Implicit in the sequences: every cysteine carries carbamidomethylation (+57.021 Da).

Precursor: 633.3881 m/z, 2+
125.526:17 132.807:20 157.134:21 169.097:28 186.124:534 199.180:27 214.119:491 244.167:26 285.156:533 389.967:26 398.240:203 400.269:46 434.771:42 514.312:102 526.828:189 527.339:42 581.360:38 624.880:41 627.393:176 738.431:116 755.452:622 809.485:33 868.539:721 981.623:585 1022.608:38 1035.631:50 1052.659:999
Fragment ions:
244.167	y2 +PK
400.269	y3 +R
514.312	y4 +N
627.393	y5 +L
755.452	y6 +Q
868.539	y7 +I
434.771	y7++
981.623	y8 +L
1052.659	y9 +A
526.828	y9++
214.119	b2 +NV
285.156	b3 +A
398.240	b4 +L
1022.608	b9
738.431	y6-NH3
1035.631	y9-NH3
186.124	a2
624.880	parent-NH3++
Interpretation: NVALIQLNRPK
ID confidence: secure
PTMs: none
Molecular formula: C56H100N18O15
Calculated mass: 1264.7616 Da
Intensity explained: 96%
Bond coverage: 8 of 10
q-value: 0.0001
Protein: Probable enoyl-CoA hydratase, mitochondrial (LOC113492184, A0A7E5VAL7)
Position in protein: 50-60
Observed mass: 1264.762 Da
Order not fixed by the main ion series: N1-V2, P10-K11

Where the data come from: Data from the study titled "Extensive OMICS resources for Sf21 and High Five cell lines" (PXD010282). Species in the dataset: Spodoptera frugiperda and Trichoplusia ni. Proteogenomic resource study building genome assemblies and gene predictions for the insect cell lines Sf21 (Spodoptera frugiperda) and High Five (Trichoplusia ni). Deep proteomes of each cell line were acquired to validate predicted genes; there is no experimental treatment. The sample: strain: High Five; material: cells; extract: tryptic peptides, high pH reversed-phase prefractionated; method: MaxQuant Andromeda peak list, HCD FTMS. The proteins were cleaved with trypsin. Peaks come from MaxQuant's processed lists, in which most multiply charged fragments are given as 1+.